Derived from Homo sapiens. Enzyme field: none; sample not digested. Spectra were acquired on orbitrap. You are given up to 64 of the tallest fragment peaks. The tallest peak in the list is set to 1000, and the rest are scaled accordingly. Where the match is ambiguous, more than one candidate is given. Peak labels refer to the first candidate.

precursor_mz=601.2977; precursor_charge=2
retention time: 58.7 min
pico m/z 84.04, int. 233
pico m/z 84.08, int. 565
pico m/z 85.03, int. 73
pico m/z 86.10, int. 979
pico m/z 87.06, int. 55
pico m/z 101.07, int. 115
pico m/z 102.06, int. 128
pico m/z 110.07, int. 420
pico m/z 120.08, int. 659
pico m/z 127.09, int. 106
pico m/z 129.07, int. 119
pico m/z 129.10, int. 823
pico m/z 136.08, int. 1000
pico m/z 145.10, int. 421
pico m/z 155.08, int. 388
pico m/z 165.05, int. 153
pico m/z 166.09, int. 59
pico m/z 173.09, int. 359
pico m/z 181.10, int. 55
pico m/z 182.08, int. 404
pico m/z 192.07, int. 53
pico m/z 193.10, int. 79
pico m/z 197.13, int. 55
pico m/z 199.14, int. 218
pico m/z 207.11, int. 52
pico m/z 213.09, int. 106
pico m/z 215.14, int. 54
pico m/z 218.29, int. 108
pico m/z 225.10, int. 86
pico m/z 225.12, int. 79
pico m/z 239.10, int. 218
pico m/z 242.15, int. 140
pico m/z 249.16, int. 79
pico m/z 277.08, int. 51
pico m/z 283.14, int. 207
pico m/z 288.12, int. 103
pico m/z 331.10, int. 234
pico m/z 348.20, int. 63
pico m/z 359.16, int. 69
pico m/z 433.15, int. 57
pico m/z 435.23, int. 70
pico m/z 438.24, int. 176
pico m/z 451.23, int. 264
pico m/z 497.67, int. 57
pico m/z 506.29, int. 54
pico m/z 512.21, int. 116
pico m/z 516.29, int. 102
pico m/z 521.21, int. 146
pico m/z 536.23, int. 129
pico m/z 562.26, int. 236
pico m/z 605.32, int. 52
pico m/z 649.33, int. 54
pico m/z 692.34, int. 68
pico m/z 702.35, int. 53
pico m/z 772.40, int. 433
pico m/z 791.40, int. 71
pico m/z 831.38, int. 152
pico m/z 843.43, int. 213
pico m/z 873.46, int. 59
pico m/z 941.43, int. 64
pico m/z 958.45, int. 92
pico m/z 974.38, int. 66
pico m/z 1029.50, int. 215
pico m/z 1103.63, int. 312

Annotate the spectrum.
{"136.08": "immonium Y", "86.10": "immonium L/I", "772.40": "y7", "145.10": "a2", "110.07": "immonium H", "182.08": "y1", "155.08": "b2-H2O", "173.09": "b2", "562.26": "y5", "239.10": "y2", "1029.50": "y10", "843.43": "y8", "288.12": "int TAD", "225.10": "int HS", "435.23": "int PLHS", "359.16": "b4", "348.20": "int PLH"}

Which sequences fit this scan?
ATADAPLHSVGY, 99%

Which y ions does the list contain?
y1, y2, y5, y7, y8 and y10.

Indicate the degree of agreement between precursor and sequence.
By calculation the m/z is 601.2960, which means an error of +2.8 ppm.

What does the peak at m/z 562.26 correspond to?
m/z 562.26 is y5: the last 5 residues (HSVGY), charge 1+.